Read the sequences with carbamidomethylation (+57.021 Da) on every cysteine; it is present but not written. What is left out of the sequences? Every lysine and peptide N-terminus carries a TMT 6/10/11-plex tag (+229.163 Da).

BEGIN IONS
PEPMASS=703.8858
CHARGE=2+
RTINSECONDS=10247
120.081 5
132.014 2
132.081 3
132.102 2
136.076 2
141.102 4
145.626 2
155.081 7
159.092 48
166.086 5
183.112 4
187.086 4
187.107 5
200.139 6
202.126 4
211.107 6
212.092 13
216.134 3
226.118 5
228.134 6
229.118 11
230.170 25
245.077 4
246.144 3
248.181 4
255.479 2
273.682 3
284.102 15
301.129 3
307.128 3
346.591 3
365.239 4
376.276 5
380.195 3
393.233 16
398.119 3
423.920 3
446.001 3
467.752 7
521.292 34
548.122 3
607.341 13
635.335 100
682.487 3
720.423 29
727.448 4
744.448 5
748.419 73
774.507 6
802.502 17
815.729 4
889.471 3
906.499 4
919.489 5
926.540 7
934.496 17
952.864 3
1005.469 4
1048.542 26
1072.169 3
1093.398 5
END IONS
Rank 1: YQNIWNINL
Est. probability: 99%
Calculated mass: 1405.7557 Da; Precursor mass error: +1.0 ppm; Matched intensity: 67%; Bond coverage: 8 of 8; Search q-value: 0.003; From protein: Glutathione S-transferase kappa 1 (GSTK1, Q9Y2Q3); Position in protein: 29-37; Observed mass: 1405.757 Da; Termini: one end was not made by the enzyme; Order taken from the database: none
Fragment ions: [(132.102, "y1+"), (246.144, "y2+"), (393.233, "b1+"), (521.292, "b2+"), (635.335, "b3+"), (748.419, "b4+"), (934.496, "b5+"), (1048.542, "b6+"), (228.134, "y2-H2O+"), (229.118, "y2-NH3+"), (365.239, "a1+"), (607.341, "a3+"), (720.423, "a4+"), (906.499, "a5+"), (301.129, "WN internal"), (136.076, "Y immonium"), (159.092, "W immonium"), (230.170, "whole tag")]

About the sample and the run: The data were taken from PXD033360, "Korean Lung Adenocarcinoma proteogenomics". Material from Homo sapiens was analysed. Proteogenomic study of lung adenocarcinoma in never-smokers lacking EGFR and ALK alterations, integrating genome, transcriptome and TMT-based proteome and phosphoproteome of tumors and adjacent normal tissue. Tumors were classified into proliferation, immune, angiogenesis and metabolism subgroups with distinct outcomes. Each run is one high-pH fraction of a TMT 10-plex set mixing several patients' samples. Sample details: material: lung tissue; clinical group: never-smoker lung adenocarcinoma without EGFR or ALK alteration; extract: tryptic peptides, high-pH reversed-phase fraction, global proteome; fraction: 12. enzyme=trypsin. The mass spectrometer used was Q Exactive, with HCD as the fragmentation method.